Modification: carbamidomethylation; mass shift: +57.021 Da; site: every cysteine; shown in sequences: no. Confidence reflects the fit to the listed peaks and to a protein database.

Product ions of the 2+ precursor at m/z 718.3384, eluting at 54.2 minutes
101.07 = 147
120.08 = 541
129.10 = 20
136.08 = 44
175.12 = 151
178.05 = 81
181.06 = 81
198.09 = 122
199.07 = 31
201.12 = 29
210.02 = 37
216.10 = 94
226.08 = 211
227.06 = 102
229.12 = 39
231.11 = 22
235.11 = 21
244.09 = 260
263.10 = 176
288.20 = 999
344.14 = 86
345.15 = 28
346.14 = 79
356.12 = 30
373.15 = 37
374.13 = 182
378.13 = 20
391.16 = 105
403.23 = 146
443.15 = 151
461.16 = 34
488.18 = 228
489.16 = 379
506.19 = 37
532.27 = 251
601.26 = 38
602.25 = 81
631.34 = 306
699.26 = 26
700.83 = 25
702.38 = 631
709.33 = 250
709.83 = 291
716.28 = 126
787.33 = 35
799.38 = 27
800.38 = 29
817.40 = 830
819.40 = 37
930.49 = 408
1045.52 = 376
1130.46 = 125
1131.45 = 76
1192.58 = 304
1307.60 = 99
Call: QDFDLDAVEDLR
Est. probability: 99%
Other possibilities: none close
Mods: none
Precursor mass error: -0.3 ppm
Matched intensity: 90%
Bonds covered: 11 of 11
Protein: Anti-sigma factor (RAM_01465, A0A9R0U5R9)
Residues: 40-51
Taxon: Amycolatopsis mediterranei
Stretches of unproven order: none
Identified fragments: 288.20 -> y2 | 817.40 -> y7 | 702.38 -> y6 | 120.08 -> F immonium | 930.49 -> y8 | 489.16 -> b4-NH3 | 1045.52 -> y9 | 631.34 -> y5 | 1192.58 -> y10 | 709.83 -> prec-H2O^2 13C | 244.09 -> b2 | 532.27 -> y4 | 709.33 -> prec-H2O^2 | 488.18 -> b4-H2O | 226.08 -> b2-H2O | 374.13 -> b3-NH3 | 263.10 -> int DF | 175.12 -> y1 | 101.07 -> a1 | 403.23 -> y3 | 716.28 -> b6-H2O | 1130.46 -> b10-H2O | 391.16 -> b3 | 227.06 -> b2-NH3 | 1307.60 -> y11 | 216.10 -> a2 | 344.14 -> int DLD | 602.25 -> b5-NH3 | 1131.45 -> b10-NH3 | 229.12 -> int DL | 601.26 -> b5-H2O | 373.15 -> b3-H2O | 506.19 -> b4 | 787.33 -> b7-H2O | 201.12 -> int DL-CO | 800.38 -> y7-NH3 | 235.11 -> int DF-CO | 378.13 -> int DFD

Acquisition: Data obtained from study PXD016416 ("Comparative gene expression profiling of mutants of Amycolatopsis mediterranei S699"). In terms of species, the sample is from Amycolatopsis mediterranei S699. Sample conditions: material: cells. Peptides were produced with trypsin as the protease. Mass spectrometer used: Q Exactive.